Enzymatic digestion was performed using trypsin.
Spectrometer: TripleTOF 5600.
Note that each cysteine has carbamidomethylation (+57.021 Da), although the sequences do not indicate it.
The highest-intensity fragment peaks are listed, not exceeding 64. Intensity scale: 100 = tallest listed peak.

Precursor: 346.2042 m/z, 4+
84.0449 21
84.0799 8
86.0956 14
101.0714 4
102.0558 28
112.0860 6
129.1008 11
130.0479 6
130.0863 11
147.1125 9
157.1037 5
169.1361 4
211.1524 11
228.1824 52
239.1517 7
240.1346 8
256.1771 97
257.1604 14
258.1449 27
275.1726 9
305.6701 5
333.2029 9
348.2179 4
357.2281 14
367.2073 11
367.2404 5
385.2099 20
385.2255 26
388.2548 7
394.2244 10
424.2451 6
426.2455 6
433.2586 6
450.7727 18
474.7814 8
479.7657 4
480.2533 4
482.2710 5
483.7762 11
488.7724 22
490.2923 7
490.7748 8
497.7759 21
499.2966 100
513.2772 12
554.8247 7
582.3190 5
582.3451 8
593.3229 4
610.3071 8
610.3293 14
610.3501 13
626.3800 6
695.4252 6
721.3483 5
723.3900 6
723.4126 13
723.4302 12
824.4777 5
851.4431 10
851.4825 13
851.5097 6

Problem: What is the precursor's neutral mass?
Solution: 1380.788 Da, the result of (m/z minus 1.00728) times 4.

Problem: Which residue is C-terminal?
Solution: That is lysine (K).

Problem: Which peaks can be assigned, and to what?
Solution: 84.04 -> imm E-H2O | 84.08 -> imm K-NH3 | 86.10 -> imm L/I | 101.07 -> imm Q | 102.06 -> imm E | 112.09 -> imm R-NH3 | 130.09 -> y1-NH3 | 147.11 -> y1 | 228.18 -> a2 | 239.15 -> b2-NH3 | 256.18 -> b2 | 257.16 -> y2-H2O | 258.14 -> y2-NH3 | 275.17 -> y2 | 333.20 -> y8^3+ | 357.23 -> a3 | 367.21 -> b3-H2O | 385.23 -> b3 | 388.25 -> y3 | 394.22 -> y6^2+ | 424.25 -> b7-H2O^2+ | 433.26 -> b7^2+ | 450.77 -> y7^2+ | 482.27 -> b4 | 488.77 -> b8-H2O^2+ | 490.29 -> y8-H2O^2+ | 490.77 -> y8-NH3^2+ | 497.78 -> b8^2+ | 499.30 -> y8^2+ | 513.28 -> LRNE internal | 610.33 -> PLRNE internal | 723.41 -> PLRNEL internal

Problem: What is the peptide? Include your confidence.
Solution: RVEPLRNELQK - 99%

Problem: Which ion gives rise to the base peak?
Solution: The peak at m/z 499.2966 belongs to y8^2+, i.e. the last 8 residues (PLRNELQK), charge 2+.

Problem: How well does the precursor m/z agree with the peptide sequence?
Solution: Using the theoretical m/z of 346.2032, one obtains an error of +2.9 ppm.

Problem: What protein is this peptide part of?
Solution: Cytoplasmic dynein 1 heavy chain 1 (DYNC1H1, Q14204), residues 3408 to 3418.